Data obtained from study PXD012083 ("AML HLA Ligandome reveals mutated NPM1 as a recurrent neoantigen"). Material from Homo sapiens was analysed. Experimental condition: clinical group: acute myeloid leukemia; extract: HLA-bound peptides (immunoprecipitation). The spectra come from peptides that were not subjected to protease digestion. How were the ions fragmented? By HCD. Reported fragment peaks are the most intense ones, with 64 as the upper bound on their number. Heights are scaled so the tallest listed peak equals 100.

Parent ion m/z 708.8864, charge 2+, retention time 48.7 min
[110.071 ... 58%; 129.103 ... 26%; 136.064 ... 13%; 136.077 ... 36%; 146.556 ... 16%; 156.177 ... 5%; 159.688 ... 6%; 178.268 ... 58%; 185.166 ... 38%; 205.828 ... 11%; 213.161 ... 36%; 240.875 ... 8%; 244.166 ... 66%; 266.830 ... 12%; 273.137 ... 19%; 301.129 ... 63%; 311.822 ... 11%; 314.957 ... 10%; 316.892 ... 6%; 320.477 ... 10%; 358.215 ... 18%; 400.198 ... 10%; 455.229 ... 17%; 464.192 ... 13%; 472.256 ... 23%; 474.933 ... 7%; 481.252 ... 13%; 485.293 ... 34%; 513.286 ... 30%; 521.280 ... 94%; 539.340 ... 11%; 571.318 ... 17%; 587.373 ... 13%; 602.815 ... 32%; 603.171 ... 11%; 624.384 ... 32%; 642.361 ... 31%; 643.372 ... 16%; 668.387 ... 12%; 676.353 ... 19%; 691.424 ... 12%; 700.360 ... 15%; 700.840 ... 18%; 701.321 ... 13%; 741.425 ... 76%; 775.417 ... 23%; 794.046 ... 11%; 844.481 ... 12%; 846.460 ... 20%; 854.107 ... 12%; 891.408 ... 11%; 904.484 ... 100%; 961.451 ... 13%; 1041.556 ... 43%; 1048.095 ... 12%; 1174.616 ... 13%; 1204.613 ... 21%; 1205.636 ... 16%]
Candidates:
1) VLYHYVAVNNPK	0.99
Mods: none | Chemical formula: C67H101N17O17 | Theoretical neutral mass: 1415.7561 Da | Precursor mass error: +1.5 ppm | Cleavages seen: 9 of 11 | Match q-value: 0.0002 | Taxon: Homo sapiens
Peak identities: 244.17 y2+; 358.22 y3+; 472.26 y4+; 571.32 y5+; 642.36 y6+; 741.43 y7+; 904.48 y8+; 1041.56 y9+; 521.28 y9++; 1204.61 y10+; 602.82 y10++; 213.16 b2+; 513.29 b4+; 676.35 b5+; 775.42 b6+; 846.46 b7+; 129.10 y1-H2O+; 455.23 y4-NH3+; 185.17 a2+; 485.29 a4+; 400.20 HYV internal; 110.07 immonium H; 136.08 immonium Y